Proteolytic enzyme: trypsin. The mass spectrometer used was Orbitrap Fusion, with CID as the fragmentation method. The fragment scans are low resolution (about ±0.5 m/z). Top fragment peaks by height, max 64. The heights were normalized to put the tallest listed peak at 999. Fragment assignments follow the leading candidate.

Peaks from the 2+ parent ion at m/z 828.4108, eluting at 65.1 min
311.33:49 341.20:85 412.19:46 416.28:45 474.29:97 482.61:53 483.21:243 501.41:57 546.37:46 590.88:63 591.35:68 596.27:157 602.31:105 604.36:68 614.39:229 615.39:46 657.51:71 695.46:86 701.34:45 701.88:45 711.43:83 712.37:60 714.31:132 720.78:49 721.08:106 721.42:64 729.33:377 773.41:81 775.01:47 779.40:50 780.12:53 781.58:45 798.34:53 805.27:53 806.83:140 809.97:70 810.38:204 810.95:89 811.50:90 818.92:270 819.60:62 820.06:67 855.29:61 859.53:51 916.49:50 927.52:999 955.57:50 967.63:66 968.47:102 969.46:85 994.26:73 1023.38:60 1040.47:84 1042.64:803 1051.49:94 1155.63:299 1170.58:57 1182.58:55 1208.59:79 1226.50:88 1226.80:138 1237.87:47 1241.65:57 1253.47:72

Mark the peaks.
y4 474.29
y6 602.31
y9 927.52
y10 1042.64
y11 1155.63
y12 1226.80
b6 614.39
b7 729.33
b9 955.57
b12 1182.58
y12-18 1208.59
b3-18 341.20
b4-18 412.19
b5-18 483.21
b6-18 596.27
b7-18 711.43
precursor-18^2 819.60
b6+i 615.39

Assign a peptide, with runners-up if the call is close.
ETQAALDPEVGAAEVR
Assignment confidence: 0.99

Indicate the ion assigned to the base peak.
Identity of m/z 927.52: y9 - the last 9 residues (PEVGAAEVR), charge 1+.

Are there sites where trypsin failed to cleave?
No, none.

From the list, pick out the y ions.
y4, y6, y9, y10, y11 and y12.

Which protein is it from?
Coiled-coil domain-containing protein 40 (AB1Y20_016638, A0AB34IAQ2), residues 648 to 663.